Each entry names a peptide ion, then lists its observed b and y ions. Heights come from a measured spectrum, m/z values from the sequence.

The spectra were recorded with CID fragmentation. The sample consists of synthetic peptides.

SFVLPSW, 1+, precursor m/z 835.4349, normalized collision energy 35
Peak: 292.13 / 60 <y2>
Peak: 334.18 / 70 <b3>
Peak: 389.18 / 999 <y3>
Peak: 447.26 / 70 <b4>
Peak: 502.27 / 140 <y4>
Peak: 544.31 / 40 <b5>
Peak: 601.33 / 20 <y5>
Peak: 631.34 / 90 <b6>

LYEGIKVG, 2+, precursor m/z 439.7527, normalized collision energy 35
Peak: 175.11 / 30 <y2>
Peak: 277.15 / 420 <b2>
Peak: 303.20 / 80 <y3>
Peak: 352.70 / 10 <b6++>
Peak: 383.21 / 40 <y7++>
Peak: 402.24 / 80 <b7++>
Peak: 406.20 / 120 <b3>
Peak: 416.29 / 40 <y4>
Peak: 463.22 / 20 <b4>
Peak: 473.31 / 270 <y5>
Peak: 576.30 / 70 <b5>
Peak: 602.35 / 999 <y6>
Peak: 704.40 / 60 <b6>
Peak: 765.41 / 60 <y7>

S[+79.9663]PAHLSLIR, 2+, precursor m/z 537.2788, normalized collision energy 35
Peak: 369.73 / 290 <y6++>
Peak: 405.25 / 80 <y7++>
Peak: 453.78 / 130 <y8++>
Peak: 473.15 / 10 <b4>
Peak: 488.32 / 999 <y4>
Peak: 601.40 / 30 <y5>
Peak: 738.46 / 80 <y6>

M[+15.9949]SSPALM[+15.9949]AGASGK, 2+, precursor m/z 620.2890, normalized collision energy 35
Peak: 204.13 / 20 <y2>
Peak: 235.07 / 330 <b2>
Peak: 291.17 / 90 <y3>
Peak: 322.11 / 90 <b3>
Peak: 362.20 / 20 <y4>
Peak: 419.16 / 70 <b4>
Peak: 459.74 / 120 <y10++>
Peak: 490.20 / 150 <b5>
Peak: 503.26 / 150 <y11++>
Peak: 603.28 / 60 <b6>
Peak: 637.30 / 150 <y7>
Peak: 750.38 / 180 <y8>
Peak: 821.35 / 50 <b8>
Peak: 878.37 / 10 <b9>
Peak: 918.47 / 999 <y10>
Peak: 949.41 / 60 <b10>
Peak: 1005.50 / 210 <y11>
Peak: 1036.44 / 30 <b11>
Peak: 1092.54 / 20 <y12>
Peak: 1093.47 / 20 <b12>

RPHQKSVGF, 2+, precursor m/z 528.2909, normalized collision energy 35
Peak: 166.09 / 60 <y1>
Peak: 223.11 / 120 <y2>
Peak: 254.16 / 709 <b2>
Peak: 322.18 / 40 <y3>
Peak: 367.71 / 60 <b6++>
Peak: 391.22 / 140 <b3>
Peak: 401.71 / 30 <y7++>
Peak: 409.21 / 40 <y4>
Peak: 417.24 / 250 <b7++>
Peak: 445.75 / 110 <b8++>
Peak: 450.24 / 539 <y8++>
Peak: 519.28 / 999 <b4>
Peak: 537.30 / 120 <y5>
Peak: 647.37 / 280 <b5>
Peak: 665.36 / 70 <y6>
Peak: 734.41 / 130 <b6>
Peak: 802.42 / 270 <y7>
Peak: 833.47 / 80 <b7>
Peak: 899.47 / 40 <y8>

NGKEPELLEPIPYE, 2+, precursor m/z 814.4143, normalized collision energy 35
Peak: 300.17 / 10 <b3>
Peak: 311.12 / 50 <y2>
Peak: 408.18 / 689 <y3>
Peak: 429.21 / 80 <b4>
Peak: 505.76 / 10 <b9++>
Peak: 521.26 / 50 <y4>
Peak: 554.29 / 40 <b10++>
Peak: 610.83 / 30 <b11++>
Peak: 618.31 / 360 <y5>
Peak: 655.30 / 70 <b6>
Peak: 659.36 / 40 <b12++>
Peak: 728.88 / 70 <y12++>
Peak: 740.89 / 430 <b13++>
Peak: 747.36 / 450 <y6>
Peak: 757.39 / 80 <y13++>
Peak: 768.39 / 160 <b7>
Peak: 860.44 / 80 <y7>
Peak: 881.47 / 549 <b8>
Peak: 973.52 / 70 <y8>
Peak: 1010.52 / 460 <b9>
Peak: 1102.57 / 10 <y9>
Peak: 1107.57 / 40 <b10>
Peak: 1199.62 / 140 <y10>
Peak: 1220.65 / 999 <b11>
Peak: 1328.66 / 40 <y11>

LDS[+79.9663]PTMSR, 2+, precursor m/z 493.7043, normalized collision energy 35
Peak: 175.12 / 130 <y1>
Peak: 229.12 / 350 <b2>
Peak: 262.15 / 310 <y2>
Peak: 296.15 / 40 <y5++>
Peak: 379.65 / 160 <y6++>
Peak: 393.19 / 250 <y3>
Peak: 396.12 / 649 <b3>
Peak: 437.16 / 170 <y7++>
Peak: 591.29 / 999 <y5>
Peak: 594.22 / 30 <b5>
Peak: 725.26 / 40 <b6>
Peak: 758.29 / 430 <y6>
Peak: 812.29 / 50 <b7>
Peak: 873.32 / 210 <y7>

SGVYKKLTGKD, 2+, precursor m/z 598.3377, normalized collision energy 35
Peak: 244.13 / 30 <b3>
Peak: 319.16 / 20 <y3>
Peak: 407.19 / 20 <b4>
Peak: 420.21 / 30 <y4>
Peak: 476.78 / 60 <y8++>
Peak: 526.31 / 40 <y9++>
Peak: 531.82 / 999 <b10++>
Peak: 533.29 / 60 <y5>
Peak: 535.29 / 20 <b5>
Peak: 554.82 / 50 <y10++>
Peak: 661.39 / 80 <y6>
Peak: 663.38 / 20 <b6>
Peak: 776.47 / 50 <b7>
Peak: 789.48 / 70 <y7>
Peak: 877.51 / 40 <b8>
Peak: 934.54 / 30 <b9>
Peak: 952.55 / 60 <y8>

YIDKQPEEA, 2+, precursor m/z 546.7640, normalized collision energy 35
Peak: 219.10 / 30 <y2>
Peak: 277.15 / 340 <b2>
Peak: 392.18 / 60 <b3>
Peak: 437.72 / 40 <b7++>
Peak: 445.19 / 370 <y4>
Peak: 465.23 / 20 <y8++>
Peak: 502.24 / 679 <b8++>
Peak: 520.28 / 90 <b4>
Peak: 573.25 / 60 <y5>
Peak: 648.34 / 290 <b5>
Peak: 701.35 / 70 <y6>
Peak: 816.37 / 999 <y7>
Peak: 874.43 / 190 <b7>
Peak: 929.46 / 20 <y8>
Peak: 1003.47 / 20 <b8>

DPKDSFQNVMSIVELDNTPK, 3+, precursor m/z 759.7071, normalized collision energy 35
Peak: 244.17 / 97 <y2>
Peak: 341.18 / 32 <b3>
Peak: 345.21 / 161 <y3>
Peak: 409.69 / 64 <b7++>
Peak: 458.24 / 97 <y8++>
Peak: 459.26 / 129 <y4>
Peak: 466.71 / 64 <b8++>
Peak: 514.78 / 64 <y9++>
Peak: 516.24 / 258 <b9++>
Peak: 558.30 / 64 <y10++>
Peak: 574.28 / 451 <y5>
Peak: 581.76 / 258 <b10++>
Peak: 623.82 / 97 <y11++>
Peak: 625.28 / 290 <b11++>
Peak: 673.36 / 612 <y12++>
Peak: 681.82 / 354 <b12++>
Peak: 687.37 / 322 <y6>
Peak: 690.31 / 64 <b6>
Peak: 730.38 / 64 <y13++>
Peak: 731.36 / 999 <b13++>
Peak: 794.41 / 64 <y14++>
Peak: 795.88 / 419 <b14++>
Peak: 816.41 / 709 <y7>
Peak: 818.37 / 193 <b7>
Peak: 852.42 / 644 <b15++>
Peak: 909.93 / 129 <b16++>
Peak: 911.46 / 129 <y16++>
Peak: 915.48 / 806 <y8>
Peak: 932.41 / 64 <b8>
Peak: 966.95 / 354 <b17++>
Peak: 968.97 / 64 <y17++>
Peak: 1017.48 / 709 <b18++>
Peak: 1028.56 / 97 <y9>
Peak: 1031.48 / 129 <b9>
Peak: 1033.02 / 64 <y18++>
Peak: 1066.00 / 161 <b19++>
Peak: 1115.59 / 193 <y10>
Peak: 1162.52 / 64 <b10>
Peak: 1246.63 / 129 <y11>
Peak: 1249.55 / 64 <b11>

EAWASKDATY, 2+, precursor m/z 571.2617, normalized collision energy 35
Peak: 182.08 / 406 <y1>
Peak: 201.09 / 52 <b2>
Peak: 283.13 / 291 <y2>
Peak: 342.66 / 31 <y6++>
Peak: 354.17 / 10 <y3>
Peak: 387.17 / 219 <b3>
Peak: 430.20 / 31 <b8++>
Peak: 458.20 / 250 <b4>
Peak: 469.19 / 52 <y4>
Peak: 471.22 / 989 <y8++>
Peak: 480.72 / 229 <b9++>
Peak: 506.74 / 21 <y9++>
Peak: 545.24 / 83 <b5>
Peak: 597.29 / 343 <y5>
Peak: 673.33 / 42 <b6>
Peak: 684.32 / 999 <y6>
Peak: 755.36 / 645 <y7>
Peak: 788.36 / 21 <b7>
Peak: 859.39 / 177 <b8>
Peak: 941.44 / 239 <y8>
Peak: 960.44 / 531 <b9>

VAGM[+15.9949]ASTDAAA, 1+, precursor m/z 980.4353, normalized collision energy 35
Peak: 347.16 / 20 <y4>
Peak: 375.17 / 20 <b4>
Peak: 446.21 / 60 <b5>
Peak: 533.24 / 20 <b6>
Peak: 535.24 / 20 <y6>
Peak: 606.27 / 30 <y7>
Peak: 634.29 / 20 <b7>
Peak: 749.31 / 190 <b8>
Peak: 753.31 / 10 <y8>
Peak: 810.33 / 110 <y9>
Peak: 820.35 / 390 <b9>
Peak: 891.39 / 999 <b10>

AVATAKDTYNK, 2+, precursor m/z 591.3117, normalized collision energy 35
Peak: 171.11 / 30 <b2>
Peak: 242.15 / 70 <b3>
Peak: 261.16 / 60 <y2>
Peak: 271.67 / 10 <b6++>
Peak: 343.20 / 40 <b4>
Peak: 384.70 / 30 <y6++>
Peak: 414.23 / 50 <b5>
Peak: 420.22 / 60 <y7++>
Peak: 424.22 / 40 <y3>
Peak: 470.74 / 270 <y8++>
Peak: 506.26 / 999 <y9++>
Peak: 518.26 / 50 <b10++>
Peak: 525.27 / 400 <y4>
Peak: 542.33 / 60 <b6>
Peak: 555.79 / 100 <y10++>
Peak: 640.29 / 200 <y5>
Peak: 657.36 / 280 <b7>
Peak: 758.40 / 30 <b8>
Peak: 768.39 / 230 <y6>
Peak: 839.43 / 250 <y7>
Peak: 921.47 / 100 <b9>
Peak: 940.47 / 180 <y8>
Peak: 1011.51 / 300 <y9>
Peak: 1035.51 / 120 <b10>